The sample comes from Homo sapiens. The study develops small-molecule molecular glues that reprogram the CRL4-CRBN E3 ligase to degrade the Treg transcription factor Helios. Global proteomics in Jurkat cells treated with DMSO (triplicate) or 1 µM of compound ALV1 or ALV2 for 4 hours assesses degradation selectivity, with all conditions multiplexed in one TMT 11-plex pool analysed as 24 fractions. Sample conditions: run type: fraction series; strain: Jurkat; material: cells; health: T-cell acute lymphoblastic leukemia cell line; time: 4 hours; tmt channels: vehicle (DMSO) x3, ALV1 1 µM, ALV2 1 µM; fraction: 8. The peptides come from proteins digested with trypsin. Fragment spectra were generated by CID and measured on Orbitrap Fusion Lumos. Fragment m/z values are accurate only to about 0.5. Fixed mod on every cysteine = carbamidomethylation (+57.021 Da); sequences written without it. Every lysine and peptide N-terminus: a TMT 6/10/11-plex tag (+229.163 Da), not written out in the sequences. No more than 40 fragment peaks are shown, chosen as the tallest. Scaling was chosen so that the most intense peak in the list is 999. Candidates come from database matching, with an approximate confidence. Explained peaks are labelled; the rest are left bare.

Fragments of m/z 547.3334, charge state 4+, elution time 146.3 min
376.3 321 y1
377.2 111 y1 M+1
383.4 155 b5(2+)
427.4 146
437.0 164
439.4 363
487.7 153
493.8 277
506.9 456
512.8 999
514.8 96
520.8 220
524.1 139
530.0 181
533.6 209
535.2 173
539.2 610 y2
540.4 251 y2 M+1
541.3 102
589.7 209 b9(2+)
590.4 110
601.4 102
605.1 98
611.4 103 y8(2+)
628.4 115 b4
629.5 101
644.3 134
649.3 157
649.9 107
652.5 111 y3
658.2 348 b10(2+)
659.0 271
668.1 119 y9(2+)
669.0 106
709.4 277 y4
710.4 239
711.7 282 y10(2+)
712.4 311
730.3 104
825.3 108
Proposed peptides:
1. LALTHSLVLHYGLYK (0.99)
Formula: C99[13C]8H170N22[15N]2O24; Theoretical neutral mass: 2185.3029 Da; Backbone bonds with an ion: 10 of 14; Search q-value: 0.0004; Protein: Histone deacetylase 3 (HDAC3, O15379); Stretches of unproven order: L1-T4, V8-L9